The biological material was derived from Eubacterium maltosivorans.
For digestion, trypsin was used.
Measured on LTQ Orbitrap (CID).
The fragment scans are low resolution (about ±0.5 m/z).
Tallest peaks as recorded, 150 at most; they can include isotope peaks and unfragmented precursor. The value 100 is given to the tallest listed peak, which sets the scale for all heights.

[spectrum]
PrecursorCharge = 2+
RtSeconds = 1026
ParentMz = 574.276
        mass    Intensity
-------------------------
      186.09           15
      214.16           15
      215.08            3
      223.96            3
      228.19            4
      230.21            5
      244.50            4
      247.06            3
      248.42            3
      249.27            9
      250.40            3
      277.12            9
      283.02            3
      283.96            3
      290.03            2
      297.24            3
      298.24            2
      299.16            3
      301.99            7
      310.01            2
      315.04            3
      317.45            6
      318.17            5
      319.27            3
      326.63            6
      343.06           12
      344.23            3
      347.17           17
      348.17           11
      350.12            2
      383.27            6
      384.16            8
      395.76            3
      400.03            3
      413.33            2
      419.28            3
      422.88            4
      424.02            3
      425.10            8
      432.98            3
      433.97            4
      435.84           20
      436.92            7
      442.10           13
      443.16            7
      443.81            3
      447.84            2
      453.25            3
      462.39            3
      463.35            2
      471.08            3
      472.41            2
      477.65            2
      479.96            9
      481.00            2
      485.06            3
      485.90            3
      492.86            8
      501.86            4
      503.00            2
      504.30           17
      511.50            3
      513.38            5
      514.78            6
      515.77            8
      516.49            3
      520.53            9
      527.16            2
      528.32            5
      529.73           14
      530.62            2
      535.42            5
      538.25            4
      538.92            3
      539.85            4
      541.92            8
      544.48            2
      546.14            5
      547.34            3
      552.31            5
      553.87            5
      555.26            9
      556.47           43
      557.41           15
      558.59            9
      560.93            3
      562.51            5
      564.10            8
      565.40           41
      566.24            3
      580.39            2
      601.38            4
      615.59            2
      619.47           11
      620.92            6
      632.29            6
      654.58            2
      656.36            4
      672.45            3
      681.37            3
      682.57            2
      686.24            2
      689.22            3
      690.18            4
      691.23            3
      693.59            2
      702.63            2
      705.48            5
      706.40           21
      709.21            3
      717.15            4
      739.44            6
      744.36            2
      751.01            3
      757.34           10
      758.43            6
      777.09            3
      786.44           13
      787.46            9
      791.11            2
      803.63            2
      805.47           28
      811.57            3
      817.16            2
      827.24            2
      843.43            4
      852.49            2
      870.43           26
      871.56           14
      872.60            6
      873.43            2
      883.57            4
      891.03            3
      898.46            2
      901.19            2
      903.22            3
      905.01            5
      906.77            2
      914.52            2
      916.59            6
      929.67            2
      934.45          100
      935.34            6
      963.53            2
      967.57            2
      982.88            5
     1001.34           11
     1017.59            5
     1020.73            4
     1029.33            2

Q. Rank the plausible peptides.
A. NVEVSDEEVK [99%]

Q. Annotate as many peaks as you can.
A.
  186.09 a2
  214.16 b2
  343.06 b3
  442.10 b4
  504.30 y4
  565.40 prec-H2O^2
  619.47 y5
  706.40 y6
  805.47 y7
  934.45 y8
  935.34 y8 13C
  1001.34 b9

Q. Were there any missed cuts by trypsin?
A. None present.

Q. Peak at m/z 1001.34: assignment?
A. The peak at m/z 1001.34 belongs to b9, i.e. the first 9 residues (NVEVSDEEV), charge 1+.